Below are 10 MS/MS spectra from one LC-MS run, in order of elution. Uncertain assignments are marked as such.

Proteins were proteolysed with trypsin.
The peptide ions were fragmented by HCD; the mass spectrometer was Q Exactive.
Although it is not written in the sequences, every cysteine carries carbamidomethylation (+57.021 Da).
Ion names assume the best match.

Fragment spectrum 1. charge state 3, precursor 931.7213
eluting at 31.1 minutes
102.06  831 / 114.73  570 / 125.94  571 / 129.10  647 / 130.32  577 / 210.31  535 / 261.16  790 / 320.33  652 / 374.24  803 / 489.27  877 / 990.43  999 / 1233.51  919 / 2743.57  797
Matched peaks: y2 +NK 261.16 | y3 +L 374.24 | y4 +D 489.27 | y8 990.43 | y1-18 129.10 | E immonium 102.06
Leading candidate: KVDGRGEEEEDDEANEDQEEDLNK via the M+1 peak, very low, 35% or KVDGRGEEEEDDEAN(+0.98)EDQEEDLNK, very low, 25%

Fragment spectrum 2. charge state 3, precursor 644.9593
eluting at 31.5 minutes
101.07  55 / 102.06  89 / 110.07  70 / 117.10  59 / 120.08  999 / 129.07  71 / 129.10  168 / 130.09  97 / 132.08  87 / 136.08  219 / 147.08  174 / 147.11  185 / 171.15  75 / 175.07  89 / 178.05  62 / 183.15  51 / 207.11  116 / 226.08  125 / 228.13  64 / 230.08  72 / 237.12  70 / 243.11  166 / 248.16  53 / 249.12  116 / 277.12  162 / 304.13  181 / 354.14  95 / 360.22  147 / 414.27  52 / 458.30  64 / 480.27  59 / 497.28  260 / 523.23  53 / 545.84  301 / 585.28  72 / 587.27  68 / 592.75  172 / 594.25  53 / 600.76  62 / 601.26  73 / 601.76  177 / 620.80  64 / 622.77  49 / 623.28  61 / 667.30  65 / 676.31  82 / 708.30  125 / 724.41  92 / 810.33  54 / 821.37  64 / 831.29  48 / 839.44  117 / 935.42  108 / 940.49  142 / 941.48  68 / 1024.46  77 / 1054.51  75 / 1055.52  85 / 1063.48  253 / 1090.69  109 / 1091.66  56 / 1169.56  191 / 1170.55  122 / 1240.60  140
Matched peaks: y1 +K 147.11 | y3 +NV 360.22 | y4 +H 497.28 | y6 +NI 724.41 | y7 +D 839.44 | y8 +T 940.49 | y9 +N(+0.98) 1055.52 | y10 +N 1169.56 | y10^2 585.28 | y11 +A 1240.60 | y11^2 620.80 | b2 +SS 175.07 | y1-18 129.10 | y1-17 130.09 | y12-17^2 676.31 | b3-18 304.13 | a2 147.08 | int. NI 228.13 | int. NN(+0.98) 230.08 | int. NQ 243.11 | int. FE-28 249.12 | int. FE 277.12 | Q immonium 101.07 | E immonium 102.06 | H immonium 110.07 | F immonium 120.08
Leading candidate: SSFENQANN(+0.98)TDNIHNVK, medium, 70% or SSFENQAN(+0.98)NTDNIHNVK, very low, 25%

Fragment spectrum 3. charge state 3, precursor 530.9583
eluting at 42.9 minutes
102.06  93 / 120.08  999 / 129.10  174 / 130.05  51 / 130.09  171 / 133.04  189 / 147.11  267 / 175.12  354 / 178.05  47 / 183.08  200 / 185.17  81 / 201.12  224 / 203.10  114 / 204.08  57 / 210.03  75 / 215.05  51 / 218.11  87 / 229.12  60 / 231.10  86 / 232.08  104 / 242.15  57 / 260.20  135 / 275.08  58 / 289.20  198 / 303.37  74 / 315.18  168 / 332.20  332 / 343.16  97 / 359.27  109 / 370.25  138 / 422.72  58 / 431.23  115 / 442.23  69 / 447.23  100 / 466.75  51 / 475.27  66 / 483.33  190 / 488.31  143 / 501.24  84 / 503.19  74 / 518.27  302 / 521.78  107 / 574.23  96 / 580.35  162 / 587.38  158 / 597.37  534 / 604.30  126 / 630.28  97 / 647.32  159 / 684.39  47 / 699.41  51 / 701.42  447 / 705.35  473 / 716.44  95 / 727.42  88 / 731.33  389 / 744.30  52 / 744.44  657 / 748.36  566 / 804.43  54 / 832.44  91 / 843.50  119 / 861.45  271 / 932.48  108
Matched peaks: y1 +R 175.12 | y2 +R(+0.98) 332.20 | y3 +D 447.23 | y4 +A 518.27 | y5 +E 647.32 | y6 +T 748.36 | b4 370.25 | b5 +I 483.33 | b6 +N 597.37 | b7 +F 744.44 | b8 +V 843.50 | y2-17 315.18 | y4-17 501.24 | y5-17 630.28 | y6-17 731.33 | b6-17 580.35 | b7-17 727.42 | a7 716.44 | int. VT 201.12 | int. TE-28 203.10 | int. TE 231.10 | int. GIA 242.15 | E immonium 102.06 | F immonium 120.08
Leading candidate: KGIAINFVTEADR(+0.98)R, fairly high, 90%
Elemental formula: C69H115N21O22
Precursor mass error: +0.3 ppm
Intensity explained: 55%
Order not fixed by the main ion series: K1-A4

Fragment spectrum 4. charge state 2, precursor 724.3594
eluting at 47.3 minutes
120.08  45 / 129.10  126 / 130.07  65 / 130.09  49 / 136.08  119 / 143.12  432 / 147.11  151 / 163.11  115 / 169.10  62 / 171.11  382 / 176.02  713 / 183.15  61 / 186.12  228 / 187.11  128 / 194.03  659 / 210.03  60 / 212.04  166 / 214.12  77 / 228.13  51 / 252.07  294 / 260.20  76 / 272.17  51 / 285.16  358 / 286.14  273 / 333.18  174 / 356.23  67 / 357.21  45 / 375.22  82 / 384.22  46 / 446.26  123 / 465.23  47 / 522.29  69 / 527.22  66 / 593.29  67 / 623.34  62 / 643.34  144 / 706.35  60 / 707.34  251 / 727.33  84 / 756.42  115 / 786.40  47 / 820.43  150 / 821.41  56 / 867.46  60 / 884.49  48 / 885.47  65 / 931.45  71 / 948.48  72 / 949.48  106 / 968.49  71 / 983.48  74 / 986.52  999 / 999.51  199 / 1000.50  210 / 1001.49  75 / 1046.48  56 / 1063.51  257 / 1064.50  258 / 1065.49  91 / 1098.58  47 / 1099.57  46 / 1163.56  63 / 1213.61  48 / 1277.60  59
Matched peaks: y1 +K 147.11 | y3 +GE 333.18 | y4 +L 446.26 | y5 +M(+15.99) 593.29 | y6 +N 707.34 | y7 +L 820.43 | y9 +DQ(+0.98) 1064.50 | y10 +V 1163.56 | y11 +N 1277.60 | b2 +GL 171.11 | b3 +N 285.16 | b4 +V 384.22 | y1-18 129.10 | y1-17 130.09 | y6-64 643.34 | y8-64 885.47 | y8-18 931.45 | y9-18 1046.48 | y10-64 1099.57 | y11-64 1213.61 | a2 143.12 | a4 356.23
Leading candidate: GLNVDQ(+0.98)LNM(+15.99)LGEK, fairly high, 90%
Elemental formula: C60H102N16O23S
Precursor mass error: +1.2 ppm
Intensity explained: 34%
Order not fixed by the main ion series: G1-L2, D5-Q6, G11-E12

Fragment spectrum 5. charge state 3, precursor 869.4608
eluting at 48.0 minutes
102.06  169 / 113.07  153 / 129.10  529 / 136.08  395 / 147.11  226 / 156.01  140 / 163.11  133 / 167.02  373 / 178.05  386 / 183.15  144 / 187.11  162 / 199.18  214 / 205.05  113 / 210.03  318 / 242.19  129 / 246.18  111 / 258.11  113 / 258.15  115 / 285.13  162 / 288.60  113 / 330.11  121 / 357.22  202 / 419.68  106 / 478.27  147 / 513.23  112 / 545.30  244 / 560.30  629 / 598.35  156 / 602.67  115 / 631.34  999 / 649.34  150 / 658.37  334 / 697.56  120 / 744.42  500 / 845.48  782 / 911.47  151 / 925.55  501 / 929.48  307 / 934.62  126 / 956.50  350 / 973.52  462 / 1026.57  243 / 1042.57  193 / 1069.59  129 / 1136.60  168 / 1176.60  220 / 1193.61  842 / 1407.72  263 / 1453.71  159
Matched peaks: y1 +K 147.11 | y2 +V 246.18 | y5 +GEQ 560.30 | y6 +A 631.34 | y7 +I 744.42 | y8 +T 845.48 | y9 +Q 973.52 | y10 +Y 1136.60 | y11 +G 1193.61 | y13 +DV 1407.72 | b2 +LK 242.19 | b6 598.35 | b9 +TTE 929.48 | b10 +L 1042.57 | y1-18 129.10 | y3-17 357.22 | y9-17 956.50 | y9-18^2 478.27 | y11-17 1176.60 | b9-18 911.47 | int. KE 258.15 | E immonium 102.06 | Y immonium 136.08
Leading candidate: LKEVGATTELRDVGYQTIAGEQVK via the M+1 peak, fairly high, 90%
Elemental formula: C113H189N31O39
Intensity explained: 62%
Order not fixed by the main ion series: L1-K2, E3-A6, T7-E9, D12-V13, G20-Q22

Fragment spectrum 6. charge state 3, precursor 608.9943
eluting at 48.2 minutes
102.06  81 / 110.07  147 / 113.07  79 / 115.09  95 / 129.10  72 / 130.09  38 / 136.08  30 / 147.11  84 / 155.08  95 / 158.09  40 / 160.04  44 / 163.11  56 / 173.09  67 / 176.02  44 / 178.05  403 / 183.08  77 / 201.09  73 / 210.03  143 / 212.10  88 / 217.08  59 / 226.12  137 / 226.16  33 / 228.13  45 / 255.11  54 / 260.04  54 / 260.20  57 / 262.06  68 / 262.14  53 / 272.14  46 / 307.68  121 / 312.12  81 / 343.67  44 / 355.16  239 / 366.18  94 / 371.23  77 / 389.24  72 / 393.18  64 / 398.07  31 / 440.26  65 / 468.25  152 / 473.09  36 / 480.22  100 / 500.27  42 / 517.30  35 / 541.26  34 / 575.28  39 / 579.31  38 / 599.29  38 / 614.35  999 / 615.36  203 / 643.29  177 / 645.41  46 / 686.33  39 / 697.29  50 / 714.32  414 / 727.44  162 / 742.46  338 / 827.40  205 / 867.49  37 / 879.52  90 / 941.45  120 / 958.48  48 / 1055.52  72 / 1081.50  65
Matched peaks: y1 +K 147.11 | y2 +L 260.20 | y3 +E 389.24 | y4 +Q 517.30 | y5 +P 614.35 | y5^2 307.68 | y6 +I 727.44 | b3 +DLH 366.18 | b4 +N 480.22 | b5 +Y 643.29 | b6 +A 714.32 | b7 +L 827.40 | b8 +N 941.45 | y1-18 129.10 | y1-17 130.09 | y3-18 371.23 | y4-17 500.27 | b6-17 697.29 | a6 686.33 | int. PQ 226.12 | int. LN 228.13 | int. PQE 355.16 | int. IPQE 468.25 | E immonium 102.06 | H immonium 110.07 | Y immonium 136.08
Leading candidate: DLHNYALNRIPQELK via the M+1 peak, medium, 80% or DLHNYALN(+0.98)RIPQELK, very low, 10%

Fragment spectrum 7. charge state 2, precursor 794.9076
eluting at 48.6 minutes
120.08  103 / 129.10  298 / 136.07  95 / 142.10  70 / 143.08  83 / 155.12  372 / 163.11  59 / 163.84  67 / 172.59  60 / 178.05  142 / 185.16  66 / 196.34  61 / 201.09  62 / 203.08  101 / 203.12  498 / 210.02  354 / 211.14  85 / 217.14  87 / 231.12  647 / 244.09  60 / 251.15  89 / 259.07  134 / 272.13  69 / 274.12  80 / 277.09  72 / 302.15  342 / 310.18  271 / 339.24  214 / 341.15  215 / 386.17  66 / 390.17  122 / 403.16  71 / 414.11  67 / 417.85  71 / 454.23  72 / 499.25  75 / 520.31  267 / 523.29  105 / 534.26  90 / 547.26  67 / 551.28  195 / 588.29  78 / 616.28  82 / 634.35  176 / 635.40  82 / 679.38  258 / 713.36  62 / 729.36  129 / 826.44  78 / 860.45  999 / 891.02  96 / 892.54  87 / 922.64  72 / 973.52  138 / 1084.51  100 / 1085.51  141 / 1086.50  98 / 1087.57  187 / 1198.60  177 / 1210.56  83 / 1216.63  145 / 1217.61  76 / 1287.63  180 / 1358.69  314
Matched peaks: y2 +KY 310.18 | y4 +PL 520.31 | y5 +N 634.35 | y7 +PE 860.45 | y9 +NI 1087.57 | y10 +E 1216.63 | y12 +AA 1358.69 | b2 +VM 231.12 | b3 +A 302.15 | b6 +AEN 616.28 | b7 +I 729.36 | y10-18 1198.60 | a2 203.12 | int. AA 143.08 | int. AE 201.09 | int. MA 203.08 | int. IP 211.14 | int. EN 244.09 | int. AAE 272.13 | int. MAA 274.12 | int. PLK 339.24 | int. PEN 341.15 | int. AAEN 386.17 | int. MAAE 403.16 | int. ENIP 454.23 | int. PENPL 551.28 | int. PENPLK 679.38 | Y immonium 136.07
Leading candidate: VMAAENIPENPLKY, high, 99%
Elemental formula: C71H113N17O22S
Precursor mass error: +2.5 ppm
Intensity explained: 60%
Order not fixed by the main ion series: V1-M2, P8-E9, P11-L12, K13-Y14

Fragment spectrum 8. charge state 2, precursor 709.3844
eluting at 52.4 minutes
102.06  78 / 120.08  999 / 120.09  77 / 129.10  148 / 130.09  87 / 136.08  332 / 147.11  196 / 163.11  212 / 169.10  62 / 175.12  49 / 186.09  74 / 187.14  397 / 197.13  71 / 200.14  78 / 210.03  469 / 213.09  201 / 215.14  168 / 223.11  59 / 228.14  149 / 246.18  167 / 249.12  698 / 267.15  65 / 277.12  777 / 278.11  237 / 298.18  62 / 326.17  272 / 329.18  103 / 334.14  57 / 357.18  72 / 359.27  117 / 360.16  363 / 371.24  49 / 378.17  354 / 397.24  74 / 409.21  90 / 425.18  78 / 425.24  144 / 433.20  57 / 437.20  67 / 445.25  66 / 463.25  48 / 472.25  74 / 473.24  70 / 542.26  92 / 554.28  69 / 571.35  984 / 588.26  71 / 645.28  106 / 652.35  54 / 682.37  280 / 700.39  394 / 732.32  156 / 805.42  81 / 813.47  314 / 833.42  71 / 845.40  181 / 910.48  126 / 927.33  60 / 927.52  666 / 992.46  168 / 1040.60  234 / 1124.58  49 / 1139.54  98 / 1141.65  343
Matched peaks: y1 +K 147.11 | y2 +V 246.18 | y3 +I 359.27 | y5 +PD 571.35 | y6 +E 700.39 | y7 +I 813.47 | y8 +N 927.52 | y9 +L 1040.60 | y10 +T 1141.65 | b2 +FE 277.12 | b3 +T 378.17 | y1-18 129.10 | y1-17 130.09 | y6-18 682.37 | b3-18 360.16 | b4-18 473.24 | b5-17 588.26 | a2 249.12 | int. TL-28 187.14 | int. TL-18 197.13 | int. LN-28 200.14 | int. PD 213.09 | int. TL 215.14 | int. LN 228.14 | int. PDI 326.17 | int. TLN 329.18 | int. NIE 357.18 | int. PDIV 425.24 | E immonium 102.06 | F immonium 120.08
Leading candidate: FETLNIEPDIVK, high, 99%
Elemental formula: C65H104N14O21
Precursor mass error: +3.0 ppm
Intensity explained: 71%
Order not fixed by the main ion series: F1-E2, P8-D9

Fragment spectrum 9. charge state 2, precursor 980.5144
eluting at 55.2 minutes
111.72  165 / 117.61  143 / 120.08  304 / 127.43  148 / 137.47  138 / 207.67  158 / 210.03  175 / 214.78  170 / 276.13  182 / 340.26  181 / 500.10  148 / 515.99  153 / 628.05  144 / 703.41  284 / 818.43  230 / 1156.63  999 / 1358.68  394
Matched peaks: y6 703.41 | y7 +N(+0.98) 818.43 | y10 +PQI 1156.63 | y12 +SD 1358.68 | int. FQ 276.13 | F immonium 120.08
Leading candidate: GVFQGISDPQIN(+0.98)SLSQLR, low, 60%

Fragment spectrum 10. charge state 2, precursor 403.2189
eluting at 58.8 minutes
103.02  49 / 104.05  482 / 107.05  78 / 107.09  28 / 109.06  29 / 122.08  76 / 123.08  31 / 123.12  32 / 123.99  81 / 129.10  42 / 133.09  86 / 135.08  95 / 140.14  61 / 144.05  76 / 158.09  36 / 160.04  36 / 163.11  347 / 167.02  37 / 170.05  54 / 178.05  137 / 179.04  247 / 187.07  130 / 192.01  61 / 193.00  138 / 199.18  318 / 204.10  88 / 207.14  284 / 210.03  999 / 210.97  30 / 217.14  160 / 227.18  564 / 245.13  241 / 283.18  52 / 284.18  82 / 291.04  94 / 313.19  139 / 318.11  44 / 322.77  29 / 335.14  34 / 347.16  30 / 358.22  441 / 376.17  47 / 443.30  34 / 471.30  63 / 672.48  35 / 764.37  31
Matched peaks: y2 +NA 204.10 | y3 +M 335.14 | b2 +LI 227.18 | b3 +M 358.22 | b4 +L 471.30 | y2-17 187.07 | y3-17 318.11 | a2 199.18 | int. MLM 376.17 | M immonium 104.05
Leading candidate: LIMLMNA, fairly high, 85%
Elemental formula: C35H64N8O9S2
Precursor mass error: -0.6 ppm
Intensity explained: 35%
Order not fixed by the main ion series: N6-A7